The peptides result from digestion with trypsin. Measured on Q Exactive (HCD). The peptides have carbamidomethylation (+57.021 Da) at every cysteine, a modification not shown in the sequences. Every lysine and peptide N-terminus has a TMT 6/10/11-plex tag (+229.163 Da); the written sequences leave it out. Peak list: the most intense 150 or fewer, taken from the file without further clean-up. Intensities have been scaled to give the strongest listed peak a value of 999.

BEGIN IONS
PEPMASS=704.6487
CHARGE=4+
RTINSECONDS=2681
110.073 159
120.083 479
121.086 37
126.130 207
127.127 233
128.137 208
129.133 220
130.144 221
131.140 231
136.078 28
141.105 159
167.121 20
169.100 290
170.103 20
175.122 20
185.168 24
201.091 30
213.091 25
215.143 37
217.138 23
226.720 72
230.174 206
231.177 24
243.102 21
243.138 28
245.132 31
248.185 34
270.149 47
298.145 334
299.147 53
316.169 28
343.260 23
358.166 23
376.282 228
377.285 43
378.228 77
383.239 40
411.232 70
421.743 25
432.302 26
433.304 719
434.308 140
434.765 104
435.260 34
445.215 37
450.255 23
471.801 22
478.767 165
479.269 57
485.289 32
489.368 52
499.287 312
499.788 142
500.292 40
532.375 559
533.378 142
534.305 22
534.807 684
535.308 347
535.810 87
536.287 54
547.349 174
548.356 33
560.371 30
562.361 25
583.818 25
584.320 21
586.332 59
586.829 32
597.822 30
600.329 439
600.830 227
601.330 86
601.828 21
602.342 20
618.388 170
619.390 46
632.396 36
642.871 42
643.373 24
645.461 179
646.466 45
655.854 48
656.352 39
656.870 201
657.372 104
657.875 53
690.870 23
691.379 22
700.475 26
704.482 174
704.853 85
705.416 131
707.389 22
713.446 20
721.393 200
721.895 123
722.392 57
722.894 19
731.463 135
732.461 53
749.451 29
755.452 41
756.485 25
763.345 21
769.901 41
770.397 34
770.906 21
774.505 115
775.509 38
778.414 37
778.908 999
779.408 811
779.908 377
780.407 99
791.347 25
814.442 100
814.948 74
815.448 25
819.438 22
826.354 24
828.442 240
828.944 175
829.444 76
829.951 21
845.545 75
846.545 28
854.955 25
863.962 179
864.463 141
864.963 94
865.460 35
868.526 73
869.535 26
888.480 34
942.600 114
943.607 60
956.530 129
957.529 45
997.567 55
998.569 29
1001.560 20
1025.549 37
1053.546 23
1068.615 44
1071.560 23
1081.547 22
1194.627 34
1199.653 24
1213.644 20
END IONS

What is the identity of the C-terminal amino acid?
Lysine, K.

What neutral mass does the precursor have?
First m/z − 1.00728, then × 4: 2814.566 Da.

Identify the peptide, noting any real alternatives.
TLTSVHEAMLEDVAFPAEIVGK
Reliability: confident

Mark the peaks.
376.28 (y1), 433.30 (y2), 532.38 (y3), 645.46 (y4), 774.51 (y5), 845.55 (y6), 942.60 (y7), 471.80 (y7²⁺), 632.40 (b4), 731.46 (b5), 868.53 (b6), 434.77 (b6²⁺), 997.57 (b7), 499.29 (b7²⁺), 1068.62 (b8), 534.81 (b8²⁺), 1199.65 (b9), 600.33 (b9²⁺), 656.87 (b10²⁺), 721.39 (b11²⁺), 778.91 (b12²⁺), 828.44 (b13²⁺), 863.96 (b14²⁺), 713.45 (b5-H2O), 769.90 (b12-H2O²⁺), 819.44 (b13-H2O²⁺), 854.96 (b14-H2O²⁺), 141.11 (PA-CO internal), 169.10 (PA internal), 201.09 (EA internal), 215.14 (LT internal), 217.14 (ML-CO internal), 243.14 (LE internal), 245.13 (ML internal), 298.15 (PAE internal), 316.17 (AML internal), 358.17 (LED internal), 411.23 (PAEI internal), 445.22 (EAML internal), 110.07 (H immonium), 120.08 (F immonium), 230.17 (cleaved tag), 126.13 (tag reporter), 127.13 (tag reporter), 128.14 (tag reporter), 129.13 (tag reporter), 130.14 (tag reporter), 131.14 (tag reporter), 121.09 (F immonium+i), 170.10 (PA internal+i), 231.18 (cleaved tag+i), 299.15 (PAE internal+i), 377.29 (y1+i), 434.31 (y2+i), 435.26 (b6²⁺+i), 499.79 (b7²⁺+i), 500.29 (b7²⁺+2i), 533.38 (y3+i), 535.31 (b8²⁺+i), 535.81 (b8²⁺+2i), 600.83 (b9²⁺+i), 601.33 (b9²⁺+2i), 601.83 (b9²⁺+3i), 646.47 (y4+i), 657.37 (b10²⁺+i), 657.88 (b10²⁺+2i), 721.90 (b11²⁺+i), 722.39 (b11²⁺+2i), 722.89 (b11²⁺+3i), 732.46 (b5+i), 770.40 (b12-H2O²⁺+i), 770.91 (b12-H2O²⁺+2i), 775.51 (y5+i), 779.41 (b12²⁺+i), 779.91 (b12²⁺+2i), 780.41 (b12²⁺+3i), 828.94 (b13²⁺+i), 829.44 (b13²⁺+2i), 829.95 (b13²⁺+3i), 846.55 (y6+i), 864.46 (b14²⁺+i), 864.96 (b14²⁺+2i), 865.46 (b14²⁺+3i), 869.54 (b6+i), 943.61 (y7+i), 998.57 (b7+i)

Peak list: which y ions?
y1, y2, y3, y4, y5, y6 and y7.

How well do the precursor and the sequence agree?
The computed m/z is 704.6384; the error is therefore +14.7 ppm.

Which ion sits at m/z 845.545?
m/z 845.545 corresponds to y6, i.e. the last 6 residues (AEIVGK), charge 1+.

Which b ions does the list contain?
b4, b5, b6, b7, b8, b9, b10, b11, b12, b13 and b14.